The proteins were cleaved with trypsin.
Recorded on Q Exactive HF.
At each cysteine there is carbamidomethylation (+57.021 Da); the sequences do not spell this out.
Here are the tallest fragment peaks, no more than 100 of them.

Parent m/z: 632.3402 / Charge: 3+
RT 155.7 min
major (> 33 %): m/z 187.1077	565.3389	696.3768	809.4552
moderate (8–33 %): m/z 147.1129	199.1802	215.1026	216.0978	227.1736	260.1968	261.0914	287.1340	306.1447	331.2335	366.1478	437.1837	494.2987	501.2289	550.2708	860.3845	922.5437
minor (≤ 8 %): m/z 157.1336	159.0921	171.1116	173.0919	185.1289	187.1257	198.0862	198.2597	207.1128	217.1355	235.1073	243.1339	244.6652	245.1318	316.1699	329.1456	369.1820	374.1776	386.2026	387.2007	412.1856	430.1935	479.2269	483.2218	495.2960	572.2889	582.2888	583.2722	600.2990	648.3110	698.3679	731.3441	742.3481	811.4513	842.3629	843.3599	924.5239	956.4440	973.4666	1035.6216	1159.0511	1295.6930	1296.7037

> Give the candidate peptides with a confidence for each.
- DVNTAVMELLIMAYALK (99%)

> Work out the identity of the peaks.
mz,ion
147.1129,y1
157.1336,internal AL-CO
171.1116,internal AV
173.0919,internal TA
185.1289,internal AL
187.1077,a2
198.0862,internal NT-H2O
199.1802,internal LL-CO
207.1128,internal AY-CO
215.1026,b2
216.0978,internal NT
217.1355,internal IM-CO
227.1736,internal LL
235.1073,internal AY
243.1339,internal EL
245.1318,internal IM
260.1968,y2
261.0914,internal ME
287.1340,internal NTA
306.1447,internal AYA
316.1699,internal IMA
329.1456,b3
331.2335,y3
366.1478,internal MAY
374.1776,internal MEL
386.2026,internal VNTA
412.1856,b4-H2O
430.1935,b4
437.1837,internal MAYA
483.2218,b5-H2O
494.2987,y4
501.2289,b5
565.3389,y5
582.2888,b6-H2O
583.2722,b6-NH3
600.2990,b6
696.3768,y6
731.3441,b7
809.4552,y7
842.3629,b8-H2O
843.3599,b8-NH3
860.3845,b8
922.5437,y8
956.4440,b9-NH3
973.4666,b9
1035.6216,y9
1295.6930,y11
1296.7037,y11 isotope

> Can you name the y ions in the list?
y1, y2, y3, y4, y5, y6, y7, y8, y9 and y11.

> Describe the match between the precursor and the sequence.
The theoretical m/z is 632.3387, which gives an error of +2.3 ppm.

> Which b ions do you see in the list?
b2, b3, b4, b5, b6, b7, b8 and b9.